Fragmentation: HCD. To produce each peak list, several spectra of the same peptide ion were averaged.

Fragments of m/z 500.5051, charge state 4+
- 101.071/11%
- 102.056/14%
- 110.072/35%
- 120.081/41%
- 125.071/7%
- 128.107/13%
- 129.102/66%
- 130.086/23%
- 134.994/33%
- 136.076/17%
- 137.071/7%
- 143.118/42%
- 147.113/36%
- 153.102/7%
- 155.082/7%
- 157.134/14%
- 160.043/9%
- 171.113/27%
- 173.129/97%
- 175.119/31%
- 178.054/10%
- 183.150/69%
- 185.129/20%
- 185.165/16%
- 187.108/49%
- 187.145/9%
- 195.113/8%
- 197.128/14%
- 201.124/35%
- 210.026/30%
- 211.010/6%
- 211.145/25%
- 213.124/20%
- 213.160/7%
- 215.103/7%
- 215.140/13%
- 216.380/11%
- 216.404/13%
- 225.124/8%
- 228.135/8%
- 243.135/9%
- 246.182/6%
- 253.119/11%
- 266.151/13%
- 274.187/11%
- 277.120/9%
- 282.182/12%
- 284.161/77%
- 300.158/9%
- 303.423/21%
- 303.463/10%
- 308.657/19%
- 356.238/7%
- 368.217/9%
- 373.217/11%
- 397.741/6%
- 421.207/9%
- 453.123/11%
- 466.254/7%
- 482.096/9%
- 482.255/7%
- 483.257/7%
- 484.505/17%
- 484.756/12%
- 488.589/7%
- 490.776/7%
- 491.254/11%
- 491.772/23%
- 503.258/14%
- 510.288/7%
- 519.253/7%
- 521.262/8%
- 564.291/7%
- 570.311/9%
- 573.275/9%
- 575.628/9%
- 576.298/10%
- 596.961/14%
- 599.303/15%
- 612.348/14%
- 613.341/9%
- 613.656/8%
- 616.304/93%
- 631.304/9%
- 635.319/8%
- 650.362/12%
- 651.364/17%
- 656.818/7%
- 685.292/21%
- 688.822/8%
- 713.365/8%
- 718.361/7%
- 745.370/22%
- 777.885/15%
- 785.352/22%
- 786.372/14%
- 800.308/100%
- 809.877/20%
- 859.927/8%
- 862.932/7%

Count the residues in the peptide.
Peptide length = 17 residues.

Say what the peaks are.
147.113 y1 +K
246.182 y2 +V
635.319 y5 +NM[Oxidation]Q
631.304 y10++
421.207 y10+++
688.822 y11++ +D
745.370 y12++ +L
809.877 y13++ +E
573.275 y14+++ +V
596.961 y15+++ +A
211.145 b2 +PL
282.182 b3 +A
510.288 b5 +VE
129.102 y1-H2O
130.086 y1-NH3
718.361 y6-CH4SO
599.303 y10-CH4SO++
656.818 y11-CH4SO++
713.365 y12-CH4SO++
777.885 y13-CH4SO++
183.150 a2
484.505 parent-CH4SO++++
101.071 Imm-Q
102.056 Imm-E
110.072 Imm-H
484.756 parent-CH4SO++++ isotope

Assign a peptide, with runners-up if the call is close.
PLAVELDHDKVM[Oxidation]NM[Oxidation]QVK [0.99]

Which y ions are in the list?
y1, y2, y5, y10, y11, y12, y13, y14 and y15.

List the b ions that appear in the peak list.
b2, b3 and b5.

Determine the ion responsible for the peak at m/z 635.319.
m/z 635.319 is assigned as y5, that is, the last 5 residues (NMQVK), charge 1+.